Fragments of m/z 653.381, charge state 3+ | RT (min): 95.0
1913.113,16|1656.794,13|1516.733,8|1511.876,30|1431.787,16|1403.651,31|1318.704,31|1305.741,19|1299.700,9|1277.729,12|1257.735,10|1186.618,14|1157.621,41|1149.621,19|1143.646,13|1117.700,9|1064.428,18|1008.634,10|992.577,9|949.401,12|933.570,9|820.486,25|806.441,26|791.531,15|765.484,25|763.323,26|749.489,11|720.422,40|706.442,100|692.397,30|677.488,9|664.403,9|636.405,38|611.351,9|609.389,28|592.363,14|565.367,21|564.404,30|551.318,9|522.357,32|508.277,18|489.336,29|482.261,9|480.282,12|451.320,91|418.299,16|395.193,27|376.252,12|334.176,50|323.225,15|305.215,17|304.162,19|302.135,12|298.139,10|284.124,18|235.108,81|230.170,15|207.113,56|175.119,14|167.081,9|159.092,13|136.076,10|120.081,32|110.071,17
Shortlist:
1. SFVIPPAELAINPSAK(tmtpro) (almost certain)
Modifications: a TMTpro tag on K16
Theoretical neutral mass: 1957.1209 Da
Bonds covered: 10 of 15
Protein: RCG46046 (Astn1, A6ID38)
Location: 557-572
Species: Rattus norvegicus
Neutral mass: 1957.121 Da
Assignments:
120.08 → Imm-F
207.11 → a2+
235.11 → b2+
298.14 → internal-PAE
305.22 → cleaved tag
334.18 → b3+
395.19 → internal-PPAE
451.32 → y1+
482.26 → internal-PAELA
508.28 → internal-PPAEL
522.36 → y2+
592.36 → y3-NH3+
609.39 → y3+
706.44 → y4+
820.49 → y5+
933.57 → y6+
1117.70 → y8+
1511.88 → y12+

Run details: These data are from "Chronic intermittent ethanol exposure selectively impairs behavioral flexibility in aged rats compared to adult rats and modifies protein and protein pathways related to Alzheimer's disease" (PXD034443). Taxon: Rattus norvegicus. Sample details: material: hippocampus; time: young adult (8 weeks old at start); tmt mix: ethanol gavage and water gavage rats; fraction: 4. Protein cleavage by trypsin. The mass spectrometer was Q Exactive HF.